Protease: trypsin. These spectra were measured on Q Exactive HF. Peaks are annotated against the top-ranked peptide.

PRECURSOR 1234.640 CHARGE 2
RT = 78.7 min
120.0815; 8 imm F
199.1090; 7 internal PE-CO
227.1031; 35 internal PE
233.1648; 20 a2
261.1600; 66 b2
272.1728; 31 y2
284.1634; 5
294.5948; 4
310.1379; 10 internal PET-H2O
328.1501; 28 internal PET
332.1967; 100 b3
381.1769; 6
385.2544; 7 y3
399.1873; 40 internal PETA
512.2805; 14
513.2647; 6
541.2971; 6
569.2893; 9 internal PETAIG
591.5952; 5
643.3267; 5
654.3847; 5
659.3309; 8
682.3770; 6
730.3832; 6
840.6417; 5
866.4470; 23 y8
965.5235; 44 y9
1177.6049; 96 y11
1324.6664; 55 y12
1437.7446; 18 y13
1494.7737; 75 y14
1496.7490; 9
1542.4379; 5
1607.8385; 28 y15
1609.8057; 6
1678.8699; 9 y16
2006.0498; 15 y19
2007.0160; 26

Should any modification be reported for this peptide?
Modifications to report: none.

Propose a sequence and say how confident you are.
LFAMPETAIGLFPDVGGGYFLPR
Confidence: 99%
Close rivals: none found

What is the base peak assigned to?
m/z 332.1967 is b3: the first 3 residues (LFA), charge 1+.

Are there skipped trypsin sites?
The peptide contains none.

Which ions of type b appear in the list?
b2 and b3.

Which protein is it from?
3-hydroxyisobutyryl-CoA hydrolase, mitochondrial (HIBCH, Q6NVY1), residues 164 to 186.